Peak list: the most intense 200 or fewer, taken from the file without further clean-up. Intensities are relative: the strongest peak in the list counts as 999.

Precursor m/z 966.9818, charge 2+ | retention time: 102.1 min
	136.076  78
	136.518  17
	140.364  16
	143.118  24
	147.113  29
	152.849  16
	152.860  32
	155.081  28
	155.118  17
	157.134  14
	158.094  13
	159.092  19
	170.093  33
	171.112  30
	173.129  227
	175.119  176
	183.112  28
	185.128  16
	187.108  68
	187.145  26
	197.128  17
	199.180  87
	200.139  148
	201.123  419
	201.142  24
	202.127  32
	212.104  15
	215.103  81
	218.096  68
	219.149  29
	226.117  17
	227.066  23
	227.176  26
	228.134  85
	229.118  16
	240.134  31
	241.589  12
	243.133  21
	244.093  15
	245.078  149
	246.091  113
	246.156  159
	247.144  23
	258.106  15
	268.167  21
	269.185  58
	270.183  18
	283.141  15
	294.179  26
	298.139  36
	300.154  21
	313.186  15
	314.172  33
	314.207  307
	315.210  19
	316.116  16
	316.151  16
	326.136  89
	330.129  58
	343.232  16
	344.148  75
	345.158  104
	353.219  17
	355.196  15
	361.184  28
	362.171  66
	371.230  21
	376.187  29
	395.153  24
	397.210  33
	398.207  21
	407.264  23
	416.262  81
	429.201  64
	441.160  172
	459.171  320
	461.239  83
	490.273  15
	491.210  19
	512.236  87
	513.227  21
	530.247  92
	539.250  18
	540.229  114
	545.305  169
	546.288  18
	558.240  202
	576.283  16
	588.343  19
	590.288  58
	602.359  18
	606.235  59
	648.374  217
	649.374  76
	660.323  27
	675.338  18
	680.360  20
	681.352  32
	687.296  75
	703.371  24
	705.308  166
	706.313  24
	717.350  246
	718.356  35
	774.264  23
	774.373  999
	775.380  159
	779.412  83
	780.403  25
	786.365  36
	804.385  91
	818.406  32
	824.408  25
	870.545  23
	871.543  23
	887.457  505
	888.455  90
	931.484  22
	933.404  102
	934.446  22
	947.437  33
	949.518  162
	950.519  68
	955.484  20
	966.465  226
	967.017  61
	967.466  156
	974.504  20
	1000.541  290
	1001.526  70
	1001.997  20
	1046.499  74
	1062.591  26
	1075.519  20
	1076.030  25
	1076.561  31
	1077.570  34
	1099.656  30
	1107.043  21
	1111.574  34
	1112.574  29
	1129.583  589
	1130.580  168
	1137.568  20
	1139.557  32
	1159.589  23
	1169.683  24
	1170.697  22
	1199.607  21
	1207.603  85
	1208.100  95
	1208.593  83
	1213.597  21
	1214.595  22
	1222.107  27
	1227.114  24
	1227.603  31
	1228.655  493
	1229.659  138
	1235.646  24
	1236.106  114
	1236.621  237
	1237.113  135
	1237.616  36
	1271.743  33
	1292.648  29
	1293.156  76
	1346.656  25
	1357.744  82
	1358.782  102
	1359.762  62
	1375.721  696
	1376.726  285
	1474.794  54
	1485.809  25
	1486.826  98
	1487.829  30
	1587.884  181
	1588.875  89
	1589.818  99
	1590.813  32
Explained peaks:
m/z 175.119: y1 +R
m/z 246.156: y2 +A
m/z 416.262: y4 +GI
m/z 545.305: y5 +E
m/z 660.323: y6 +D
m/z 717.350: y7 +G
m/z 774.373: y8 +G
m/z 887.457: y9 +I
m/z 1000.541: y10 +L
m/z 1129.583: y11 +E
m/z 1228.655: y12 +V
m/z 1375.721: y13 +F
m/z 1474.794: y14 +V
m/z 1589.818: y15 +D
m/z 245.078: b2 +ED
m/z 344.148: b3 +V
m/z 459.171: b4 +D
m/z 558.240: b5 +V
m/z 705.308: b6 +F
m/z 804.385: b7 +V
m/z 1046.499: b9 +EL
m/z 1159.589: b10 +I
m/z 158.094: y1-17
m/z 1111.574: y11-18
m/z 227.066: b2-18
m/z 326.136: b3-18
m/z 441.160: b4-18
m/z 540.229: b5-18
m/z 687.296: b6-18
m/z 786.365: b7-18
m/z 316.151: a3
m/z 530.247: a5
m/z 143.118: int IG-28
m/z 157.134: int IA-28
m/z 171.112: int IG
m/z 185.128: int IA
m/z 187.108: int DV-28
m/z 199.180: int LI-28
m/z 201.123: int VE-28
m/z 215.103: int DV
m/z 219.149: int VF-28
m/z 227.176: int LI
m/z 228.134: int IGG
m/z 229.118: int VE
m/z 243.133: int EL
m/z 247.144: int VF
m/z 300.154: int EGI
m/z 314.172: int VDV
m/z 330.129: int DVD
m/z 362.171: int DVF
m/z 376.187: int FVE
m/z 461.239: int VDVF
m/z 202.127: int VE-28 M+1
m/z 706.313: b6 M+1
m/z 718.356: y7 M+1
m/z 775.380: y8 M+1
m/z 888.455: y9 M+1
m/z 1112.574: y11-18 M+1
m/z 1130.580: y11 M+1
m/z 1229.659: y12 M+1
m/z 1376.726: y13 M+1
m/z 1590.813: y15 M+1
Rank 1: EDVDVFVELIGGDEGIAR
Estimated probability: 99%
Could also be: none in contention
Modified residues: none | Calculated monoisotopic mass: 1931.9476 Da | Error: +0.7 ppm | Backbone bonds with an ion: 15 of 17 | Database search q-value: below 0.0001 | Taxon: Paracoccus denitrificans | Measured neutral mass: 1931.949 Da | Order not fixed by the main ion series: E1-D2, G15-I16

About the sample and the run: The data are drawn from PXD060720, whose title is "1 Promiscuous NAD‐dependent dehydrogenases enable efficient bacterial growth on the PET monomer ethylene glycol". Species: Paracoccus denitrificans SD1. The study asks which enzymes let Paracoccus denitrificans grow on the PET monomer ethylene glycol. Label-free whole-cell proteomics compared cells grown on ethylene glycol with cells grown on glyoxylate, and also profiled laboratory-evolved strains grown on ethylene glycol. Sample conditions: material: cells. Digest: trypsin. MS/MS on Orbitrap Exploris 480, fragmentation by HCD.